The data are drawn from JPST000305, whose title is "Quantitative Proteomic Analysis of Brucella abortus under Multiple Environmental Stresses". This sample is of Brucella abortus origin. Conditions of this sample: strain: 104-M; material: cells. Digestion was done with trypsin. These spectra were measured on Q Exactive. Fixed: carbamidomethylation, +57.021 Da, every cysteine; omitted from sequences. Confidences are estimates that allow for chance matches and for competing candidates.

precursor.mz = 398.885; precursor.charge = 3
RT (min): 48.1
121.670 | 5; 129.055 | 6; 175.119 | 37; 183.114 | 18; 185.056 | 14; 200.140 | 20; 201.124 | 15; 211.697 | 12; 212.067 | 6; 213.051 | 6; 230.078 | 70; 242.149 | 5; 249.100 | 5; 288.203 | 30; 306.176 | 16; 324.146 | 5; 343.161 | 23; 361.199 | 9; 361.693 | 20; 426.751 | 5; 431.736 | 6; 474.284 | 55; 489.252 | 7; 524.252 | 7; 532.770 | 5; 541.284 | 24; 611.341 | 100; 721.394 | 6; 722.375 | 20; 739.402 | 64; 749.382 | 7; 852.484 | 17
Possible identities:
  IDNLQHWLR, probability 0.99
Modified residues: none
Theoretical neutral mass: 1193.6305 Da
Matched intensity: 79%
Bond coverage: 7 of 8
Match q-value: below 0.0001
Precursor neutral mass: 1193.633 Da
Order taken from the database: D2-N3
Peak identities: 175.119 is y1; 201.124 is a2; 230.078 is int. DN; 242.149 is int. LQ; 288.203 is y2; 306.176 is y4++; 324.146 is int. HW; 343.161 is b3; 361.693 is y5-NH3++; 426.751 is y6++; 474.284 is y3; 532.770 is y8-NH3++; 541.284 is y8++; 611.341 is y4; 722.375 is y5-NH3; 739.402 is y5; 852.484 is y6